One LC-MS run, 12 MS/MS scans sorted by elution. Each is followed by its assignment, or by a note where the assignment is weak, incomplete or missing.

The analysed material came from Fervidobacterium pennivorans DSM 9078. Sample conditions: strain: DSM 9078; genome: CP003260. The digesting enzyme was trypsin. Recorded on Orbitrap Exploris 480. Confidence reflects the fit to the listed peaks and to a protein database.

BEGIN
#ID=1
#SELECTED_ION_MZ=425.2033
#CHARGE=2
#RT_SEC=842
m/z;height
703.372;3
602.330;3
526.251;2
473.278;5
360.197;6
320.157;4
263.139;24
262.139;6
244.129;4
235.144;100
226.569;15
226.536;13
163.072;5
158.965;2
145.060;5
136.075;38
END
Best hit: (pyro)-QIEFSDK (0.60)
Fragment matches:
- 262.14: y2
- 244.13: y2-H2O

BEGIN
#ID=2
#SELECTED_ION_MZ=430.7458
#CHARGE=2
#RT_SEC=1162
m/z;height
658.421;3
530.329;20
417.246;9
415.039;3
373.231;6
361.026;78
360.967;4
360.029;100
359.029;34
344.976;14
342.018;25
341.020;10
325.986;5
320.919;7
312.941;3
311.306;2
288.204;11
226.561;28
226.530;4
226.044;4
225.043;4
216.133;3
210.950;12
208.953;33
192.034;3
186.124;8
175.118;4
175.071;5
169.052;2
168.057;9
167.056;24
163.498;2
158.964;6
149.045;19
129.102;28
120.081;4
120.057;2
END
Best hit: DSKIEIR (0.90)
Error: +0.8 ppm | Intensity explained: 11% | Protein match: PpiC domain-containing protein (Ferpe_0049, H9U9L8)
Fragment matches:
- 530.33: y4
- 288.20: y2
- 417.25: y3
- 373.23: y6^2+
- 175.07: a2
- 175.12: y1
- 658.42: y5

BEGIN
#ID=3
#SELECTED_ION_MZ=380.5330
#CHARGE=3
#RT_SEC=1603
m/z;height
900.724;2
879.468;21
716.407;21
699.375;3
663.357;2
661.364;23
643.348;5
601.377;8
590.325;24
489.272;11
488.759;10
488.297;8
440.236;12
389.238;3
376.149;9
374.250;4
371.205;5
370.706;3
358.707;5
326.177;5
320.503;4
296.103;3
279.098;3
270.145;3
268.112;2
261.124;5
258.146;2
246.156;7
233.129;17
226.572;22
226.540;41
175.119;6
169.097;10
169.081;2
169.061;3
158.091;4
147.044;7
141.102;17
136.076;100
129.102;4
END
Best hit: YPYDLNKAR (0.99)
Error: +0.1 ppm | Intensity explained: 55% | Protein match: ABC-type dipeptide transport system, periplasmic component (Ferpe_1837, H9UEE5)
Fragment matches:
- 136.08: Imm-Y
- 716.41: y6
- 879.47: y7
- 233.13: a2
- 440.24: y7^2+
- 488.76: y8^2+
- 376.15: PYD internal
- 488.30: y4
- 601.38: y5
- 246.16: y2
- 175.12: y1
- 326.18: y8^3+
- 358.71: y6^2+
- 261.12: b2
- 158.09: y1-NH3
- 374.25: y3
- 699.38: y6-NH3
- 279.10: YD internal

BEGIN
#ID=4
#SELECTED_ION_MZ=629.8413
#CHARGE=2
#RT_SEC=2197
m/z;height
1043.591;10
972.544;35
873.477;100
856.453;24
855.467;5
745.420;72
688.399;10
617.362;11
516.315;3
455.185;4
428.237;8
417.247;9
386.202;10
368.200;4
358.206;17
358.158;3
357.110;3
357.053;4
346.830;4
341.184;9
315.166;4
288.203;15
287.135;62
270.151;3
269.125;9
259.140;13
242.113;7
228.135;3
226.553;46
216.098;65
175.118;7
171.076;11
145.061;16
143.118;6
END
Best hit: SGAAVQGATVELR (0.99)
Error: +0.3 ppm | Intensity explained: 83% | Protein match: Uncharacterized protein (Ferpe_1343, H9UD27)
Fragment matches:
- 873.48: y8
- 745.42: y7
- 216.10: b3
- 287.14: b4
- 972.54: y9
- 856.45: y8-NH3
- 358.21: a5
- 145.06: b2
- 288.20: y2
- 259.14: a4
- 617.36: y5
- 688.40: y6
- 1043.59: y10
- 386.20: b5
- 269.13: b4-H2O
- 417.25: y3
- 428.24: y8-H2O^2+
- 175.12: y1
- 855.47: y8-H2O
- 228.14: VQ internal
- 516.32: y4

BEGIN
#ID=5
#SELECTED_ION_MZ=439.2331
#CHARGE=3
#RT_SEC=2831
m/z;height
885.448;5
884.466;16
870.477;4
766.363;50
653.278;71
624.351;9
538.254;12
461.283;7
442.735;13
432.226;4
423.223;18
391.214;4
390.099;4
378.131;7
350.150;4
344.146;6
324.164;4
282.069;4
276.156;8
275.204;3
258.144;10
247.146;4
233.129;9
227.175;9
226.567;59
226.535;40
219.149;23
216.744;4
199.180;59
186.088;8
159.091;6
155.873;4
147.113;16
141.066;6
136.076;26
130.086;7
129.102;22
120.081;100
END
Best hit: FVANPYYWKK (0.99)
Error: +1.0 ppm | Intensity explained: 39% | Protein match: ABC-type dipeptide transport system, periplasmic component (Ferpe_1837, H9UEE5)
Fragment matches:
- 120.08: Imm-F
- 136.08: Imm-Y
- 219.15: a2
- 129.10: y1-H2O
- 147.11: y1
- 884.47: y6
- 442.74: y6^2+
- 624.35: y4
- 130.09: y1-NH3
- 461.28: y3
- 159.09: Imm-W
- 432.23: b4
- 247.15: b2
- 275.20: y2

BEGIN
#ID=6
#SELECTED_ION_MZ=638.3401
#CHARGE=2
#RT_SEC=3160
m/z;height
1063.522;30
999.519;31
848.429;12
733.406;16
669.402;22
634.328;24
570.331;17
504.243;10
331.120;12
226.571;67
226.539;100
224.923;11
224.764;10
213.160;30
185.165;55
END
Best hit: VLTNDVGM(ox)GVVR (0.90)
Error: +0.3 ppm | Intensity explained: 53% | Protein match: Urocanate hydratase (hutU, H9UEG2)
Fragment matches:
- 185.17: a2
- 999.52: y10-CH4SO
- 213.16: b2
- 1063.52: y10
- 634.33: y6
- 669.40: y7-CH4SO
- 570.33: y6-CH4SO
- 733.41: y7
- 848.43: y8

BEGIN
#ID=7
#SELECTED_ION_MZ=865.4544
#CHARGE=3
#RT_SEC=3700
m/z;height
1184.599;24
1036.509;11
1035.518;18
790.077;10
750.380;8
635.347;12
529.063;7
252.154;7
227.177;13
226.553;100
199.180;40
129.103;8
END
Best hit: IISSQDAQKLAFEKGEVDIYSPR (0.60)
Fragment matches:
- 199.18: a2
- 1184.60: y21^2+
- 1035.52: y9
- 227.18: b2
- 635.35: y5
- 750.38: y6

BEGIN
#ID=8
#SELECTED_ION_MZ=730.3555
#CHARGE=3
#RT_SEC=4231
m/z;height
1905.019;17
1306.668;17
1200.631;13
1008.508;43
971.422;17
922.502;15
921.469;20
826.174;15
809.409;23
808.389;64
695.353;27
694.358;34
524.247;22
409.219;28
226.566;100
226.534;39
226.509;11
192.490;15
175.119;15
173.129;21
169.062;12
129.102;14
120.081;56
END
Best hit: FDENSYKSPISINGLDYAR (0.90)
Error: +0.5 ppm | Intensity explained: 49% | Protein match: pullulanase (Ferpe_1793, H9UEA3)
Fragment matches:
- 808.39: y7
- 120.08: Imm-F
- 1008.51: y9
- 694.36: y6
- 409.22: y3
- 524.25: y4
- 921.47: y8
- 971.42: b8
- 175.12: y1
- 1200.63: y11-H2O

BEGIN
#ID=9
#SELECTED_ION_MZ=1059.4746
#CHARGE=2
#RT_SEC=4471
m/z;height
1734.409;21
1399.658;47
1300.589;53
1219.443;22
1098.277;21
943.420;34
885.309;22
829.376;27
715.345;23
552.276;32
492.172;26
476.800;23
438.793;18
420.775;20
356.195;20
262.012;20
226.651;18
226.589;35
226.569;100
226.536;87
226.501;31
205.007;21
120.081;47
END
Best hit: FNDDQVVDEINNYGANYK (0.90)
Error: +0.4 ppm | Intensity explained: 38% | Protein match: Polymerase/histidinol phosphatase N-terminal domain-containing protein (Ferpe_0423, H9UAM0)
Fragment matches:
- 1300.59: y11
- 1399.66: y12
- 120.08: Imm-F
- 943.42: y8
- 552.28: y5
- 829.38: y7
- 492.17: b4
- 715.35: y6

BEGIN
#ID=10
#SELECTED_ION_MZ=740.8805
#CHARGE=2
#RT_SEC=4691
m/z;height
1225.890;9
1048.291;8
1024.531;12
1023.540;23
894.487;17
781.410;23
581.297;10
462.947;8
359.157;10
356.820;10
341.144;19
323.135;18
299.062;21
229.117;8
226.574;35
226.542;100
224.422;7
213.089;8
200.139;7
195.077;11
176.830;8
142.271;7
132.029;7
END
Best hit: ETQVEISLTDAFK (0.90)
Error: +0.5 ppm | Intensity explained: 28% | Protein match: Phosphate propanoyltransferase (Ferpe_1605, H9UDS1)
Fragment matches:
- 1023.54: y9
- 781.41: y7
- 341.14: b3-H2O
- 894.49: y8
- 359.16: b3
- 581.30: y5
- 213.09: b2-H2O

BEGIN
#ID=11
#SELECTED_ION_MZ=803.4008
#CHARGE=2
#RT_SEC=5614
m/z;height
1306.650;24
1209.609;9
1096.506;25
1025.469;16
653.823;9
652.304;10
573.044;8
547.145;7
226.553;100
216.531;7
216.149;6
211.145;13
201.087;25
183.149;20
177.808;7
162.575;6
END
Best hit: AEVPLAEMLDFQSR (0.90)
Error: +0.1 ppm | Intensity explained: 51% | Protein match: Elongation factor G (Ferpe_0029, H9U9J8)
Fragment matches:
- 1096.51: y9
- 201.09: b2
- 1306.65: y11
- 183.15: PL-CO internal
- 1025.47: y8
- 211.15: PL internal
- 652.30: y5
- 1209.61: y10
- 653.82: y11^2+

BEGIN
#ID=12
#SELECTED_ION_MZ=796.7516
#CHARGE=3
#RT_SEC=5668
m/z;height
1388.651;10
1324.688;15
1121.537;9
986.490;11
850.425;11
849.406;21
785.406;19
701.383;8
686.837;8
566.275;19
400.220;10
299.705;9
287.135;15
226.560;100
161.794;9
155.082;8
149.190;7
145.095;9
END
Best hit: TANITVTVVTPGLANSPWPM(ox)FR (0.90)
Error: +0.9 ppm | Intensity explained: 40% | Protein match: WD40-like repeat protein (Ferpe_0712, H9UBE2)
Fragment matches:
- 849.41: y6
- 785.41: y6-CH4SO
- 566.28: y4
- 287.14: b3
- 986.49: y18-NH3^2+
- 400.22: b4
- 145.10: a2
- 155.08: b2-H2O
- 701.38: b7